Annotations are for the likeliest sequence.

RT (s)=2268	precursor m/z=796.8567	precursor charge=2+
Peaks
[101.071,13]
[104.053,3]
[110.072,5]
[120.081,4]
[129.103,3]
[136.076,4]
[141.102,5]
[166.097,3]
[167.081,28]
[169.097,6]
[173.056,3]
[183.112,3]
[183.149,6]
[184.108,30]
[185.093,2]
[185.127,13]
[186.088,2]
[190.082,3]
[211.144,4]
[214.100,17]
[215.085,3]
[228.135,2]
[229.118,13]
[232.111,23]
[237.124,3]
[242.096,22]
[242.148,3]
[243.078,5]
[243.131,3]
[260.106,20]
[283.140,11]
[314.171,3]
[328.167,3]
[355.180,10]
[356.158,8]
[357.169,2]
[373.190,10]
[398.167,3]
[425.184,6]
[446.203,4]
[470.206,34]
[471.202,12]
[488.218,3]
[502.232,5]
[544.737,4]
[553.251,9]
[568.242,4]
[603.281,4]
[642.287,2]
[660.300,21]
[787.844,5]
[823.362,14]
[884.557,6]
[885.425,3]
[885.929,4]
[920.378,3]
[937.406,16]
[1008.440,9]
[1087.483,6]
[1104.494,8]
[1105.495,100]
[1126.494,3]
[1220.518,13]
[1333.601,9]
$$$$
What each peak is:
101.071 → a1
104.053 → imm. M
136.076 → imm. Y
141.102 → int(PA-CO)
169.097 → int(PA)
185.127 → y1
186.088 → int(AN)
229.118 → int(LD)
232.111 → a2
242.096 → b2-H2O
243.078 → b2-NH3
260.106 → b2
283.140 → int(PAN)
314.171 → y2
355.180 → b3-H2O
373.190 → b3
398.167 → int(DPAN)
446.203 → int(PANY)
470.206 → b4-H2O
488.218 → b4
502.232 → y4
544.737 → y10-NH3(2+)
553.251 → y10(2+)
568.242 → b5-NH3
603.281 → y5
642.287 → y6-H2O
660.300 → y6
787.844 → parent-H2O(2+)
823.362 → y7
920.378 → y8-NH3
937.406 → y8
1008.440 → y9
1087.483 → y10-H2O
1105.495 → y10
1220.518 → y11
1333.601 → y12
Possible peptides:
  QMLDPANYGTGMER[Label:13C(6)15N(4)] [99%]
Modified residues: a heavy SILAC label on R14
Elemental formula: C59[13C]6H103N15[15N]4O23S2
Calculated monoisotopic mass: 1591.6998 Da
Precursor mass error: -0.6 ppm
Protein match: Proliferation marker protein Ki-67 (MKI67, P46013)
Position in protein: 2048-2061
Organism: Homo sapiens
Precursor neutral mass: 1591.699 Da
Residues the ladder does not order: Q1-M2, G11-M12

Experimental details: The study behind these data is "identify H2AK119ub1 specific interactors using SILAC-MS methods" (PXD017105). Origin (species): Homo sapiens. Digestion: trypsin. Recorded with HCD fragmentation (instrument: Q Exactive).